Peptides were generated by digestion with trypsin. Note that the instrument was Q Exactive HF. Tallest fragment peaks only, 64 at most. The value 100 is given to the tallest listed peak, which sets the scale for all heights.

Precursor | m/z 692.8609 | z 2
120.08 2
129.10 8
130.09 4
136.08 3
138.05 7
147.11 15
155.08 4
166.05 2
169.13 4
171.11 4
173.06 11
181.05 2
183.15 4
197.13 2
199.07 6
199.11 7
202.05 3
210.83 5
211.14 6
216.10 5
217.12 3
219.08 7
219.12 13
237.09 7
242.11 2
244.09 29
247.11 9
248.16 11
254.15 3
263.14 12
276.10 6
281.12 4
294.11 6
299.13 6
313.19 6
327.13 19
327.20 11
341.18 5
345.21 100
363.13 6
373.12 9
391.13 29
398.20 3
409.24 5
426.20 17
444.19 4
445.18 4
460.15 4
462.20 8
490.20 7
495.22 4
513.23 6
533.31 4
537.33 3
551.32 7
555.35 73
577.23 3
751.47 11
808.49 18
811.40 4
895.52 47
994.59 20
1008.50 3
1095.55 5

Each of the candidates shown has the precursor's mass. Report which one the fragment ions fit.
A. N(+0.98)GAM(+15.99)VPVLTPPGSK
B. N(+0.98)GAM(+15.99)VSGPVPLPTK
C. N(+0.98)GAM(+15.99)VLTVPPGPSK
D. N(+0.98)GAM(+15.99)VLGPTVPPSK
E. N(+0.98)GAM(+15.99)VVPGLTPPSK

Candidate B: N(+0.98)GAM(+15.99)VSGPVPLPTK.

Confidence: firm, 98%
Fragment annotation: 147.11 (y1), 248.16 (y2), 345.21 (y3), 555.35 (y5), 751.47 (y7), 808.49 (y8), 895.52 (y9), 994.59 (y10), 173.06 (b2), 244.09 (b3), 391.13 (b4), 490.20 (b5), 577.23 (b6), 129.10 (y1-H2O), 130.09 (y1-NH3), 327.20 (y3-H2O), 327.13 (b4-CH4SO), 373.12 (b4-H2O), 426.20 (b5-CH4SO), 513.23 (b6-CH4SO), 216.10 (a3), 363.13 (a4), 462.20 (a5), 155.08 (internal GP), 169.13 (internal PV-CO), 171.11 (internal PT-CO), 183.15 (internal PL-CO), 197.13 (internal PV), 199.11 (internal PT), 211.14 (internal PL), 219.08 (internal AM(+15.99)), 219.12 (internal M(+15.99)V-CO), 242.11 (internal SGP), 247.11 (internal M(+15.99)V), 254.15 (internal GPV), 276.10 (internal GAM(+15.99)), 341.18 (internal VSGP), 409.24 (internal PLPT)